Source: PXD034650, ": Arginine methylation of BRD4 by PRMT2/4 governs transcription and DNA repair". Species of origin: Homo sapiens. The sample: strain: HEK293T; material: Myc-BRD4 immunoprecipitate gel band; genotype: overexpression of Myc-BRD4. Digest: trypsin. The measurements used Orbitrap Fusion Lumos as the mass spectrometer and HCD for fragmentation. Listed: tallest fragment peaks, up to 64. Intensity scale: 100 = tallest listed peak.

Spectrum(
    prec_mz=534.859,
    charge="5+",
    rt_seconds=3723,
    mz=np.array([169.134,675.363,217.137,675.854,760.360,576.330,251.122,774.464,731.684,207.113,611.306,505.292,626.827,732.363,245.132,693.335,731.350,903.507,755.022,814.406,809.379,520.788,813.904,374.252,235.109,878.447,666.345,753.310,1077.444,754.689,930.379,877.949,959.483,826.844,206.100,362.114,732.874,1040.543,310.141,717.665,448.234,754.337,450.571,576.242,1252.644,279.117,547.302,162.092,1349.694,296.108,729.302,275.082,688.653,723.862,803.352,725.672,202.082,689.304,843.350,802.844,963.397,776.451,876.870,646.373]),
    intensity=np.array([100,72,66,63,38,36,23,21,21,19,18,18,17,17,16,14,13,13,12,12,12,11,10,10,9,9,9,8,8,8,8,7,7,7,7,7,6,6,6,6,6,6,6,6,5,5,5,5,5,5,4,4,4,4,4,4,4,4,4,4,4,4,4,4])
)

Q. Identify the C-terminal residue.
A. Lysine, K.

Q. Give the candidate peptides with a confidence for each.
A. LMFSNC[Carbamidomethyl]YKYNPPDHEVVAMARK (prob. 99%)

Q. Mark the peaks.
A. 675.363 -> y12++, 217.137 -> a2, 760.360 -> y19+++, 576.330 -> y5, 251.122 -> internal MF-CO, 774.464 -> y7, 731.684 -> y18+++ isotope, 207.113 -> internal FS-CO, 505.292 -> y4, 626.827 -> y11++, 732.363 -> y13++, 245.132 -> b2, 693.335 -> y17+++, 731.350 -> y18+++, 903.507 -> y8, 814.406 -> y14++ isotope, 809.379 -> y20+++, 520.788 -> y9++, 813.904 -> y14++, 374.252 -> y3, 235.109 -> internal FS, 878.447 -> y15++ isotope, 666.345 -> y12-H2O++, 753.310 -> b6, 877.949 -> y15++, 959.483 -> y16++, 362.114 -> internal SNC[Carbamidomethyl], 310.141 -> internal PPD, 450.571 -> y12+++, 576.242 -> b5-NH3, 1252.644 -> y11, 279.117 -> internal MF, 1349.694 -> y12, 275.082 -> internal NC[Carbamidomethyl], 723.862 -> y13-NH3++, 202.082 -> internal SN

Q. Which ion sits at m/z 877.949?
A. It is y15++ at m/z 877.949: the last 15 residues (KYNPPDHEVVAMARK), charge 2+.

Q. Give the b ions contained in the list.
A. b2 and b6.